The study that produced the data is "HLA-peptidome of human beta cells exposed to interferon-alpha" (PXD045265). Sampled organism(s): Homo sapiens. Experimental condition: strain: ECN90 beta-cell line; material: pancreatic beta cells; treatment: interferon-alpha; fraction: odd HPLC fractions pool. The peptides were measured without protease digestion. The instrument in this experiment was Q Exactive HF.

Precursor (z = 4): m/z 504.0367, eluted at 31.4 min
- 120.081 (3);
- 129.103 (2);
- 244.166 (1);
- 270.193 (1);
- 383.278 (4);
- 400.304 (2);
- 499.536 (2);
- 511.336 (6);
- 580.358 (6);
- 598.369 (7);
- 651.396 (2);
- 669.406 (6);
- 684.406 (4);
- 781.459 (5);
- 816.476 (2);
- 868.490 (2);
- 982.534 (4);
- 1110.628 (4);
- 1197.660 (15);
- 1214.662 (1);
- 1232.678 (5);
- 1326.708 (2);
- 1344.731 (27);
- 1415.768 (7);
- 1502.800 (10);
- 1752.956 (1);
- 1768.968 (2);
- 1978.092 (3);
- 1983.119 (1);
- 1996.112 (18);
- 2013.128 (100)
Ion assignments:
244.166 y2 +PK
684.406 y6
781.459 y7 +P
868.490 y8 +S
982.534 y9 +N
1110.628 y10 +K
1197.660 y11 +S
1344.731 y12 +F
1415.768 y13 +A
1502.800 y14 +S
270.193 b2 +RL
383.278 b3 +L
511.336 b4 +Q
598.369 b5 +S
669.406 b6 +A
816.476 b7 +F
1232.678 b11
129.103 y1-H2O
1326.708 y12-H2O
580.358 b5-H2O
651.396 b6-H2O
1214.662 b11-H2O
1752.956 b16-NH3
499.536 precursor-H2O⁴⁺
2013.128 precursor
120.081 imm(F)
Likeliest peptide: RLLQSAFSKNSPPKQSPK
ID confidence: confident
PTMs: none
Mass error: +0.5 ppm
Share of listed intensity explained: 90%
Cleavages seen: 12 of 17
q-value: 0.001
From protein: Neuroendocrine convertase 1 (PCSK1, P29120)
Location: 669-686
Taxon: Homo sapiens
Measured neutral mass: 2012.118 Da
Order not fixed by the main ion series: R1-L2, P13-S16, P17-K18